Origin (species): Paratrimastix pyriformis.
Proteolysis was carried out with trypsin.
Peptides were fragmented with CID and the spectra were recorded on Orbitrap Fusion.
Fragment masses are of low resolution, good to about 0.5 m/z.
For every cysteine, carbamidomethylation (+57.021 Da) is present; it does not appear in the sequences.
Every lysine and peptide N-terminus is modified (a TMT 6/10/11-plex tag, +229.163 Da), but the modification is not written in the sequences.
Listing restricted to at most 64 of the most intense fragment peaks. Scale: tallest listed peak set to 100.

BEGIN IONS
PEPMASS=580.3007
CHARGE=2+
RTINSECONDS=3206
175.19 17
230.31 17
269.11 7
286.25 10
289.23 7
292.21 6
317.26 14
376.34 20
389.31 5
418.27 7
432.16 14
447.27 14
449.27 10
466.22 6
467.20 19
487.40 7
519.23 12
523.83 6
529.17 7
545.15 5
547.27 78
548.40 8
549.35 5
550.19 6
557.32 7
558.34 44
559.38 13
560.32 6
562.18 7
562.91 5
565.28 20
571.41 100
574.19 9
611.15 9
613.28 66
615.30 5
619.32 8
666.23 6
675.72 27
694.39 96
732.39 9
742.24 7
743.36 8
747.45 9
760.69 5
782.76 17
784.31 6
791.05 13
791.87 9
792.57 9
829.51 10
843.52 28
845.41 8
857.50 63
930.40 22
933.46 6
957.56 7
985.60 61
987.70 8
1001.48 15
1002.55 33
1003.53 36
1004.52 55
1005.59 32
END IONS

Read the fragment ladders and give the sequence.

The precursor is at m/z 580.3007, its charge is 2+, and its neutral mass is 1158.587 Da.

Beginning at water plus a proton (19.018), read the y ions from the C-terminus:
y1 175.19: +156.17 = R
y3 466.22: +291.03 = a mass that would fit C(+57.02) + M, or Q + Y
y4 613.28: +147.06 = F
y6 843.52: +230.24 = a mass that would fit D + D, or E + T, or M + V
Difference between MH+ and the last y ion: 316.07 = S with the terminal +229.16

b series from the N-terminal end, starting value H+ (1.007):
b1 317.26: +316.25 = S with the terminal +229.16
b2 418.27: +101.01 = T
b3 547.27: +129.00 = E
b4 694.39: +147.12 = F
b5 857.50: +163.11 = Y
b6 985.60: +128.10 = Q
What remains between the final b ion and the whole peptide (MH+, less water)? 155.98 = R

With a calculated mass of 1158.587 Da, STEFYQR is the matched peptide.

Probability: 99%
Peak labels: 175.19: y_1; 286.25: y_2-NH3; 289.23: a_1; 317.26: b_1; 418.27: b_2; 449.27: y_3-NH3; 466.22: y_3; 519.23: a_3; 547.27: b_3; 548.40: b_3 13C; 571.41: prec-H2O^2; 613.28: y_4; 694.39: b_4; 829.51: a_5; 843.52: y_6; 857.50: b_5; 957.56: a_6; 985.60: b_6